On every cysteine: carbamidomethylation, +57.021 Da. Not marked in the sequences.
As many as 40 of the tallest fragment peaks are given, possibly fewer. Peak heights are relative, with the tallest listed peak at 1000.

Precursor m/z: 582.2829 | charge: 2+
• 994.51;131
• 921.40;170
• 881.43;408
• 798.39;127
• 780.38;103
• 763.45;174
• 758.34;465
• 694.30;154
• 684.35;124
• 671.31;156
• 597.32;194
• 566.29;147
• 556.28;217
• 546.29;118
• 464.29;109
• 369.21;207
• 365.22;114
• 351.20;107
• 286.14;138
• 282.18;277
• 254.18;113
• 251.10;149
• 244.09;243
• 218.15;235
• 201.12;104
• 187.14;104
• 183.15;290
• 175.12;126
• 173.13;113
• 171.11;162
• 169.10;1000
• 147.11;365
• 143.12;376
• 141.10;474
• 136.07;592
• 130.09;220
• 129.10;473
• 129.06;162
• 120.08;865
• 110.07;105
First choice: GLDALATDMEK
Match probability: 90%
Chemical formula: C48H82N12O19S
Monoisotopic mass: 1162.5540 Da
Matched intensity: 19%
Observed mass: 1162.551 Da
Peaks accounted for: 129.10 = y(1)-H2O; 130.09 = y(1)-NH3; 143.12 = a(2); 147.11 = y(1); 171.11 = b(2); 286.14 = b(3); 694.30 = y(6)

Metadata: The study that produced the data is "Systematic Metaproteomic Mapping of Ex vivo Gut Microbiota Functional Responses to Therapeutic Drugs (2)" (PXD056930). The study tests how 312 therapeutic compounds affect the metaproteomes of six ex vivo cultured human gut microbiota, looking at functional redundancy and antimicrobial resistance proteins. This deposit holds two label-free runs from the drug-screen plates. Experimental condition: organism: human gut metagenome; material: feces (ex vivo cultured gut microbiota). Digestion protease: trypsin. These are HCD spectra acquired on Orbitrap Exploris 480.